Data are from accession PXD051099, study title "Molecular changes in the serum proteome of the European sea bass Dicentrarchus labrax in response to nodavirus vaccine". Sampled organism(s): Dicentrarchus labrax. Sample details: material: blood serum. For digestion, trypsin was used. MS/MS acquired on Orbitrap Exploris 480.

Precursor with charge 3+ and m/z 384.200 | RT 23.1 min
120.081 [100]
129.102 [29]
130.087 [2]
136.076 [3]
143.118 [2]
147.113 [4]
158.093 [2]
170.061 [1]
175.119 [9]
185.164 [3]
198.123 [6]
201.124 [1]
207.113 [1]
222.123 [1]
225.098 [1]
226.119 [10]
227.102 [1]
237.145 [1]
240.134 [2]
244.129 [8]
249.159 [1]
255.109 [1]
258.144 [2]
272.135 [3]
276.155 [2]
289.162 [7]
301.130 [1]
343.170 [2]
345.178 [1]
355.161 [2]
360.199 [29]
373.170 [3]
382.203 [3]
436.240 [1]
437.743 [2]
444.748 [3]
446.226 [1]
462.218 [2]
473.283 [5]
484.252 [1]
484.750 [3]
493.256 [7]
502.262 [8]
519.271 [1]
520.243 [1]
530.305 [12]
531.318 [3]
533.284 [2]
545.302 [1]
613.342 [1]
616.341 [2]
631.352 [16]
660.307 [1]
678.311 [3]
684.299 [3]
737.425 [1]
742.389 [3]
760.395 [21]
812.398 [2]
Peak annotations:
ion	m/z
y1	175.119
y2	289.162
y3	360.199
y4	473.283
y4^2	237.145
y5	530.305
y6	631.352
y7	760.395
y8^2	444.748
y9^2	502.262
b4	520.243
b6	678.311
y1-NH3	158.093
y2-NH3	272.135
y3-NH3	343.170
y6-H2O	613.342
y7-H2O	742.389
y8-NH3^2	436.240
y9-H2O^2	493.256
int. KE-H2O	240.134
int. N(+0.98)K	244.129
int. KE	258.144
int. N(+0.98)KE-H2O	355.161
int. N(+0.98)KE	373.170
imm. F	120.081
Best match: FN(+0.98)KETGLANR - 0.99
Chemical formula: C49H79N15O17
Calculated mass: 1149.5778 Da
Bond coverage: 9 of 9
From protein: Cystatin fetuin-B-type domain-containing protein (A0A8P4G3X5)
Position in protein: 174-183
Organism: Dicentrarchus labrax
Order not fixed by the main ion series: none